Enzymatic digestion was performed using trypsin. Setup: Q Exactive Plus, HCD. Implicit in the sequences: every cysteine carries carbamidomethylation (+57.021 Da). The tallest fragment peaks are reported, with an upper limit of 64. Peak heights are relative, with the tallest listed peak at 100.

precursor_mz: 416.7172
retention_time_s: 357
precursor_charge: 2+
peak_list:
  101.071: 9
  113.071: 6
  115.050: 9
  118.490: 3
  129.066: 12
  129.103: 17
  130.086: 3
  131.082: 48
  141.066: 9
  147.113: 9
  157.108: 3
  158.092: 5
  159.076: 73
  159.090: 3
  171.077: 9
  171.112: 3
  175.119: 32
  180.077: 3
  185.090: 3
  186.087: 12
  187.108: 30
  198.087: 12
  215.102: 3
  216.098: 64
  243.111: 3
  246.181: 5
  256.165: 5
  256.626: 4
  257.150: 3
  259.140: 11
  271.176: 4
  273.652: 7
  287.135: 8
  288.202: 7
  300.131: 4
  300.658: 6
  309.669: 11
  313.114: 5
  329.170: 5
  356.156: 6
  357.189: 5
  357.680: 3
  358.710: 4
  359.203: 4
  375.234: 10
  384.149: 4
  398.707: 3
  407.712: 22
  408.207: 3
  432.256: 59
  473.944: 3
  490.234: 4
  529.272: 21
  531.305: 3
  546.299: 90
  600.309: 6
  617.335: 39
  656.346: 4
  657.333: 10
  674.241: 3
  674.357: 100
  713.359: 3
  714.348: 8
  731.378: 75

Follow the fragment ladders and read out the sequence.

With m/z 416.7172 and charge 2+, the precursor has a neutral mass of 831.420 Da.

Here is the y series, read from the C-terminus and starting from water plus a proton (19.018):
y1 175.119: +156.101 = R
y2 288.202: +113.083 = L/I
y3 375.234: +87.032 = S
y4 432.256: +57.022 = G
y5 546.299: +114.043 = N
y6 617.335: +71.036 = A
y7 674.357: +57.022 = G
y8 731.378: +57.021 = G
Last y ion to MH+: 101.05 = T

b series, reading in from the N-terminus, initial value a proton (1.007):
b2 159.076: +158.069 = a mass that would fit A + S, or G + T
b3 216.098: +57.022 = G
b4 287.135: +71.037 = A

Spectrum assigned to TGGANGSIR (calc. 831.420 Da). The mass differences alone cannot distinguish L from I.

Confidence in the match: 0.99
Ions assigned:
int. GA-28: 101.071
int. GG: 115.050
int. GA: 129.066
a2: 131.082
b2-18: 141.066
y1-18: 157.108
y1-17: 158.092
b2: 159.076
y1: 175.119
int. AN: 186.087
b3-18: 198.087
b3: 216.098
int. GAN: 243.111
a4: 259.140
y2-17: 271.176
y5^2+: 273.652
b4: 287.135
y2: 288.202
int. GGAN: 300.131
y6-17^2+: 300.658
y7-17^2+: 329.170
y8-18^2+: 357.189
y8-17^2+: 357.680
y3: 375.234
b5-17: 384.149
p-18^2+: 407.712
p-17^2+: 408.207
y4: 432.256
y5-17: 529.272
y5: 546.299
y6-17: 600.309
y6: 617.335
y7-18: 656.346
y7-17: 657.333
y7: 674.357
y8-17: 714.348
y8: 731.378